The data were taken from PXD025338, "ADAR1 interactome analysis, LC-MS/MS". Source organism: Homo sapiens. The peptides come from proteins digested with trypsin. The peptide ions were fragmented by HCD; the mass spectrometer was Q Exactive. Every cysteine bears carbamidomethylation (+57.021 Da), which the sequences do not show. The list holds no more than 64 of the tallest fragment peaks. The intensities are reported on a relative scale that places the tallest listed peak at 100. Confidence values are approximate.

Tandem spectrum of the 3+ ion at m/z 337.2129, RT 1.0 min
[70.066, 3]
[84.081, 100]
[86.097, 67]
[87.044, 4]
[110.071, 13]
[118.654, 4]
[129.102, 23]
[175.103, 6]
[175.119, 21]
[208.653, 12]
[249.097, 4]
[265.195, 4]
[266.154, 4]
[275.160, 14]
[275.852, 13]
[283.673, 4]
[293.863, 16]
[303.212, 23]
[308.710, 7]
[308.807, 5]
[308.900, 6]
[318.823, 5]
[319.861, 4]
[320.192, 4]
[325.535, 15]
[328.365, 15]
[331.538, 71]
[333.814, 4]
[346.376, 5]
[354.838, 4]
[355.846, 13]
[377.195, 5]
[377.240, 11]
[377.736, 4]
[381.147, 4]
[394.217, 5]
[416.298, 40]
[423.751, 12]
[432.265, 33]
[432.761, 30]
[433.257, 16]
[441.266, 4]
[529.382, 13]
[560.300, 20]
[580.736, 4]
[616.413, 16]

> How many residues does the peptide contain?
It contains 8 residues.

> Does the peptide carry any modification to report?
No.

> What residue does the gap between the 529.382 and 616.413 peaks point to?
The interval measures 87.031 and matches serine (S), residue mass 87.032.

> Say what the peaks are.
175.119 → y1
303.212 → y2
416.298 → y3
208.653 → y3++
529.382 → y4
265.195 → y4++
616.413 → y5
308.710 → y5++
377.240 → y6++
441.266 → y7++
394.217 → b3
432.265 → y7-H2O++
432.761 → y7-NH3++
377.195 → b3-NH3
331.538 → precursor-NH3+++
84.081 → imm(K-NH3)
86.097 → imm(L/I)
110.071 → imm(H)

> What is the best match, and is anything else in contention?
KQHSLLKR
Confidence: almost certain
Alternatives: none in contention

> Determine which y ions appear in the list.
y1, y2, y3, y4, y5, y6 and y7.

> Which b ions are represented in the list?
b3.

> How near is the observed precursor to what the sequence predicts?
The calculated m/z is 337.2137, so the error is -2.3 ppm.